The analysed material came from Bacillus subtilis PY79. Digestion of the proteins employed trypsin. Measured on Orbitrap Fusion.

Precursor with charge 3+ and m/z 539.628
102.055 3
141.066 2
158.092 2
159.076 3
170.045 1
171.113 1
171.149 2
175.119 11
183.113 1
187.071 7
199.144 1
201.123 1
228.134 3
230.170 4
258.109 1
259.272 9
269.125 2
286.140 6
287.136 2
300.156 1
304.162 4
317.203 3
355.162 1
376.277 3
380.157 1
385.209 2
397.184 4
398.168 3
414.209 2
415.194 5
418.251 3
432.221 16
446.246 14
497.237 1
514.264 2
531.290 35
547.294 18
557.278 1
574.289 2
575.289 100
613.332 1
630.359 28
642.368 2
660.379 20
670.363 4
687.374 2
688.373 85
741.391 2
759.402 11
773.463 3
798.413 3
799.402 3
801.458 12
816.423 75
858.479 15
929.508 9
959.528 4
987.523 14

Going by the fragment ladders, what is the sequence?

Precursor (3+) at m/z 539.628: neutral mass 1615.862 Da.

y series, read from the C-terminus, starting from water plus a proton (19.018):
y1 175.119: +156.101 = R
y2 304.162: +129.043 = E
y3 432.221: +128.059 = Q
y4 531.290: +99.069 = V
y5 630.359: +99.069 = V
y6 759.402: +129.043 = E
y7 816.423: +57.021 = G
y8 929.508: +113.085 = L/I
Gap from the last y ion to MH+: 687.36 = an unread stretch

b series from the N-terminal end, starting value H+ (1.007):
b1 317.203: +316.196 = S with the terminal +229.16
b2 446.246: +129.043 = E
b3 575.289: +129.043 = E
b4 688.373: +113.084 = L/I
b5 801.458: +113.085 = L/I
b6 858.479: +57.021 = G
b7 987.523: +129.044 = E

Match: [TMT6plex]-SEELIGEVVQER, calculated mass 1615.862 Da. Telling L from I takes more than these masses.

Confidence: secure
Assigned peaks: 575.29 b3, 688.37 b4, 816.42 y7, 531.29 y4, 630.36 y5, 660.38 a4, 547.29 a3, 432.22 y3, 858.48 b6, 446.25 b2, 987.52 b7, 801.46 b5, 759.40 y6, 175.12 y1, 929.51 y8, 187.07 internal GE, 286.14 internal GEV, 415.19 y3-NH3, 304.16 y2, 230.17 tag ion, 959.53 a7, 670.36 b4-H2O, 102.06 Imm-E, 799.40 y7-NH3, 798.41 y7-H2O, 159.08 internal GE-CO, 773.46 a5, 418.25 a2, 317.20 b1, 228.13 internal VQ, 158.09 y1-NH3, 514.26 y4-NH3, 171.15 internal VV-CO, 741.39 y6-H2O, 385.21 internal GEVV, 287.14 y2-NH3, 414.21 y3-H2O, 300.16 internal IGE, 557.28 b3-H2O, 258.11 internal QE, 171.11 internal IG, 613.33 y5-NH3, 199.14 internal VV